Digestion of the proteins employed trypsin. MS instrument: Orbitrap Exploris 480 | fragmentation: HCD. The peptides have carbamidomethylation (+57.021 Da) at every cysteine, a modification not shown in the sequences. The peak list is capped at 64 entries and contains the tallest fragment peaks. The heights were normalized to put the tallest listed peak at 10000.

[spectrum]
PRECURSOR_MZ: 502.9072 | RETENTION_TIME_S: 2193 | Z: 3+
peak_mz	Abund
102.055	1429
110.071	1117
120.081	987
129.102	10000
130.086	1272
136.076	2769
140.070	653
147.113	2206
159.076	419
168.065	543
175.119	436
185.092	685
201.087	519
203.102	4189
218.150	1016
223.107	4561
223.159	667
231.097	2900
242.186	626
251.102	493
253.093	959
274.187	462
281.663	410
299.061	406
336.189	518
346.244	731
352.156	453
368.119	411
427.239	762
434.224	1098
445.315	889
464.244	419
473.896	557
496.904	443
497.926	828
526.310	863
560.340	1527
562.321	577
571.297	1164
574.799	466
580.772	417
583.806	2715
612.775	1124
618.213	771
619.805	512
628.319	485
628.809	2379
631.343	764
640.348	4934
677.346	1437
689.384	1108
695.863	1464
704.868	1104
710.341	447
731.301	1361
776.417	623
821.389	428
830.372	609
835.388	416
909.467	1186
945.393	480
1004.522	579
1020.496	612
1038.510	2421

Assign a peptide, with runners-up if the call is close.
SYDHN[Deamidated]LVDKSAEK
Probability correct: 0.98

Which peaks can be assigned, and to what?
y1-H2O	129.102
a2	223.107
immonium Y	136.076
y11^2+	628.809
y1	147.113
y6	677.346
immonium E	102.055
b6	731.301
y1-NH3	130.086
y10^2+	571.297
immonium H	110.071
y4	434.224
b5	618.213
y7	776.417
b7	830.372
y9	1004.522
y5	562.321
y12^3+	473.896
y11-H2O^2+	619.805
b2	251.102
b8	945.393
y12^2+	710.341
precursor-H2O^3+	496.904
internal DHN[Deamidated]	368.119
y5^2+	281.663